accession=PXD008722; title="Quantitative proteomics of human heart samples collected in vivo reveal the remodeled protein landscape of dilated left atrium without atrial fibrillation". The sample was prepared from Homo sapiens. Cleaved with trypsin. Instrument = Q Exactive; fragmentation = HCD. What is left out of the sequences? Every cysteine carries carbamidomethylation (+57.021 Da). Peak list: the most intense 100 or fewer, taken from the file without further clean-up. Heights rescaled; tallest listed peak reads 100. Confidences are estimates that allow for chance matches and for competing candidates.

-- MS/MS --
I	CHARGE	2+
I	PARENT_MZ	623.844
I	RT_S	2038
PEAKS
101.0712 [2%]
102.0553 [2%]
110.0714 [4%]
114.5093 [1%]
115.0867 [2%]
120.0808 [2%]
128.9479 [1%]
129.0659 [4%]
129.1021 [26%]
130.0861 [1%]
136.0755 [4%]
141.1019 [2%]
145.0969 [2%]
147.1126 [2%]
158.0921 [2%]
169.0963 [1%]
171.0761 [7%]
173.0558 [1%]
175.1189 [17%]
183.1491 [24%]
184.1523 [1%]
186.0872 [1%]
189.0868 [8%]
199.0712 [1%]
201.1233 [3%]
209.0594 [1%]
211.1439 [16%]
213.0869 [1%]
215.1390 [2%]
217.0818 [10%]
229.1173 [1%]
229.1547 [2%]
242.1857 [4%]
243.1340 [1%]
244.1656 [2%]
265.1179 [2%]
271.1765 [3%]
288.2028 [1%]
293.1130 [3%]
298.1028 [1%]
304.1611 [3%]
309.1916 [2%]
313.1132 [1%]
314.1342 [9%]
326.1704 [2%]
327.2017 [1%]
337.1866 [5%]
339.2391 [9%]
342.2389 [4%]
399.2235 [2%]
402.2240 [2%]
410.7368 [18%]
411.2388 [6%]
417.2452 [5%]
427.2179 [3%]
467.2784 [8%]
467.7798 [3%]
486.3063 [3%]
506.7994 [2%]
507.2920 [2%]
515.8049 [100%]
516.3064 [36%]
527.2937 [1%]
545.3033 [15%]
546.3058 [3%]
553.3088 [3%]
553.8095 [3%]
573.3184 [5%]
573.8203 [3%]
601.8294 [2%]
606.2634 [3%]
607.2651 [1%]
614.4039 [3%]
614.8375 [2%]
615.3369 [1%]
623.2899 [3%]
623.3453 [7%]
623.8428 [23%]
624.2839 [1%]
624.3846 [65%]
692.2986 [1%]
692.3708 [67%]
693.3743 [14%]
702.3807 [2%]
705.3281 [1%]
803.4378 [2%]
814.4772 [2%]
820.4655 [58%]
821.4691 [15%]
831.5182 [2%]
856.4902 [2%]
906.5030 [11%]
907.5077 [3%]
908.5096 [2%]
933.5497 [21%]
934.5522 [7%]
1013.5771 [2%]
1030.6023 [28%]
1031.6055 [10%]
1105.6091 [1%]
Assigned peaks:
101.0712: imm. Q
102.0553: imm. E
120.0808: imm. F
158.0921: y1-NH3
175.1189: y1
183.1491: int. PL-CO
184.1523: int. PL-CO M+1
189.0868: a2
199.0712: b2-H2O
211.1439: int. PL
213.0869: int. DP
215.1390: int. IE-CO
217.0818: b2
242.1857: int. LK
243.1340: int. IE
304.1611: y2
314.1342: b3
326.1704: int. DPL
339.2391: int. PLK
399.2235: a4
402.2240: y6-NH3^2+
410.7368: y6^2+
411.2388: y6^2+ M+1
417.2452: y3
427.2179: b4
467.2784: y7^2+
467.7798: y7^2+ M+1
486.3063: int. PLKF
506.7994: y8-H2O^2+
507.2920: y8-NH3^2+
515.8049: y8^2+
516.3064: y8^2+ M+1
527.2937: y4-H2O
545.3033: y4
546.3058: y4 M+1
573.3184: y9^2+
573.8203: y9^2+ M+1
614.8375: prec-H2O^2+
615.3369: prec-H2O^2+ M+1
623.8428: prec^2+
692.3708: y5
693.3743: y5 M+1
702.3807: b6
803.4378: y6-NH3
820.4655: y6
821.4691: y6 M+1
933.5497: y7
934.5522: y7 M+1
1013.5771: y8-NH3
1030.6023: y8
1031.6055: y8 M+1
Sequence: TDPLKFQIER
Est. probability: 0.99
Mods: none
Theoretical neutral mass: 1245.6717 Da
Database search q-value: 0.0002
Protein: Large ribosomal subunit protein bL19m (MRPL19, P49406)
Position in protein: 87-96
Observed mass: 1245.673 Da
Stretches of unproven order: none